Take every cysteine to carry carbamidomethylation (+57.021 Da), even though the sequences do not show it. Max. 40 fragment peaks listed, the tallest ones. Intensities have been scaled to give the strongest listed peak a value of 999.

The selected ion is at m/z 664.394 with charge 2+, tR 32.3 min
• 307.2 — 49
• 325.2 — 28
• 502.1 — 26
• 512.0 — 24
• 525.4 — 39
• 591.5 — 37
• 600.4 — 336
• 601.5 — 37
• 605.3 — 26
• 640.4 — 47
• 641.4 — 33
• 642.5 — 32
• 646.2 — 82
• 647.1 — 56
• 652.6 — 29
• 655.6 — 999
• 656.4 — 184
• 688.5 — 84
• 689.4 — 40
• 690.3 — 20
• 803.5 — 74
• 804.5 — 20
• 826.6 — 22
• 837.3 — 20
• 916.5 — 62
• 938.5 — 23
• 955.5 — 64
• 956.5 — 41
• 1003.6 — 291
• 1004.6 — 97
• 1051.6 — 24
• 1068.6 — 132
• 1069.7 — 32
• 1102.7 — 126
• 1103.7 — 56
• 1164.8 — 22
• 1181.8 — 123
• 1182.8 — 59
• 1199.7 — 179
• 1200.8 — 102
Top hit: KPVSLDSVELIK [firm, 99%]
Modifications: none
Explained intensity: 82%
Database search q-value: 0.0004
Source protein: General stress protein Ctc (ctc, P14194)
Position in protein: 38-49
Neutral mass: 1326.773 Da
Specificity: one end was not made by the enzyme
Residues whose order the peaks leave open: S7-V8
Explained peaks: 307.2: b3-H2O, 325.2: b3, 525.4: b5, 600.4: y11²⁺, 640.4: b6, 655.6: parent-H2O²⁺, 688.5: y6, 689.4: y6 isotope, 803.5: y7, 804.5: y7 isotope, 826.6: b8, 916.5: y8, 938.5: b9-NH3, 955.5: b9, 956.5: b9 isotope, 1003.6: y9, 1004.6: y9 isotope, 1051.6: b10-NH3, 1068.6: b10, 1069.7: b10 isotope, 1102.7: y10, 1103.7: y10 isotope, 1164.8: b11-NH3, 1181.8: b11, 1199.7: y11, 1200.8: y11 isotope

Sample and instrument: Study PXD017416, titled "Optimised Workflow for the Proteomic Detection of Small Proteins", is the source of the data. The sample is from Bacillus subtilis subsp. subtilis str. 168. Experimental condition: strain: 168 trp+; material: cells (intracellular proteins); extract: Lys-C digest; method: LTQ Orbitrap Elite, CID. Ion dissociation was performed by CID. Expect fragment mass errors of up to 0.5 m/z.